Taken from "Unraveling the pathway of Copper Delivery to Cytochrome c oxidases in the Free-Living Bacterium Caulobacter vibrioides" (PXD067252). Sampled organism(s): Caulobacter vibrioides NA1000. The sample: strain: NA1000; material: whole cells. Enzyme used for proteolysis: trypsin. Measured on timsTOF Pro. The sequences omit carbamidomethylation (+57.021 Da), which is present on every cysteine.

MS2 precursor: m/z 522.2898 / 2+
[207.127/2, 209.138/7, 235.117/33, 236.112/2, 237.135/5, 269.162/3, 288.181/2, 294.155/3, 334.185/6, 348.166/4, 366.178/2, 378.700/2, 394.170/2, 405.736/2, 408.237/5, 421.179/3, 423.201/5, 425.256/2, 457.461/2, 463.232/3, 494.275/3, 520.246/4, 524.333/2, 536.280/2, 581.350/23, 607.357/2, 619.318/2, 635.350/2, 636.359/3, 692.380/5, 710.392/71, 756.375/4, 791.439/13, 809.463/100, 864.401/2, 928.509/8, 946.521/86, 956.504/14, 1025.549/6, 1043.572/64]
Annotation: 425.26 is y3, 524.33 is y4, 581.35 is y5, 710.39 is y6, 809.46 is y7, 946.52 is y8, 235.12 is b2, 334.19 is b3, 463.23 is b4, 520.25 is b5, 619.32 is b6, 756.38 is b7, 378.70 is b7^2, 408.24 is y3-17, 692.38 is y6-18, 791.44 is y7-18, 928.51 is y8-18, 207.13 is a2, 1043.57 is precursor, 209.14 is internal HV-28, 237.14 is internal HV, 294.16 is internal GVH, 348.17 is internal HVE-18, 366.18 is internal HVE, 423.20 is internal HVEG
Assignment: PHVEGVHLR, 99%
Molecular formula: C46H74N16O12
Calculated monoisotopic mass: 1042.5672 Da
Share of listed intensity explained: 90%
Cleavages seen: 7 of 8
Taxon: Caulobacter vibrioides
Order not fixed by the main ion series: L8-R9